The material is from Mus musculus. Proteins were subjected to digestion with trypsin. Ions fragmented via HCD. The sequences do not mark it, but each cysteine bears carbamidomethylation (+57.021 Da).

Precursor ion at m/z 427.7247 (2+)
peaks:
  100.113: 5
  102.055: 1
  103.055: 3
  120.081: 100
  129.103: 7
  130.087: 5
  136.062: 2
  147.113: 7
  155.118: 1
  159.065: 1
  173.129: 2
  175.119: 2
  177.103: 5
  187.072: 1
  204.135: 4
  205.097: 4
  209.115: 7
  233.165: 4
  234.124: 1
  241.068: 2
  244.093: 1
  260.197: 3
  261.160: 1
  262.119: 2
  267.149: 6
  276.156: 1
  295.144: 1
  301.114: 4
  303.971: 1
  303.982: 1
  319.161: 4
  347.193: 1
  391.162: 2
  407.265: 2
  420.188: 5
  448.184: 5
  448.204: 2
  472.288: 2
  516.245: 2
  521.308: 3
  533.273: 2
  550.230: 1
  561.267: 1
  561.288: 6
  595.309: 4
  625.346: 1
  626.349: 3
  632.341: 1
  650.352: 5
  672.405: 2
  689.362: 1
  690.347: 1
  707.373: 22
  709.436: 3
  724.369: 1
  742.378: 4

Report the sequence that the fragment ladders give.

The neutral mass calculated from the precursor m/z 427.7247 and charge 2+ is 853.435 Da.

y series, read from the C-terminus, beginning at water plus a proton (19.018):
y1 147.113: +128.095 = K
y2 260.197: +113.084 = L/I
y3 407.265: +147.068 = F
y4 521.308: +114.043 = N
y5 650.352: +129.044 = E
y6 707.373: +57.021 = G
Interval from the last y ion to the full peptide (MH+): 147.07 = F

b series, read from the N-terminus, starting from a proton (1.007):
b2 205.097: +204.090 = a gap that may be F + G (this step gives no order)
b4 448.184: +243.087 = a gap that may be D + Q, or E + N, or G + W (this step gives no order)
From the end of the b ladder to the whole peptide (MH+, less water): 388.25 = a stretch that the mass alone does not identify

Calculated mass 853.433 Da; matched peptide FGENFIK. Note that the steps do not separate L from I.

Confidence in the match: 0.99
Identified fragments:
147.11	y1
260.20	y2
407.27	y3
521.31	y4
261.16	y4^2
650.35	y5
707.37	y6
205.10	b2
448.18	b4
129.10	y1-H2O
130.09	y1-NH3
632.34	y5-H2O
689.36	y6-H2O
690.35	y6-NH3
177.10	a2
420.19	a4
187.07	internal GE
234.12	internal NF-CO
244.09	internal EN
262.12	internal NF
301.11	internal GEN
391.16	internal ENF
102.06	immonium E
120.08	immonium F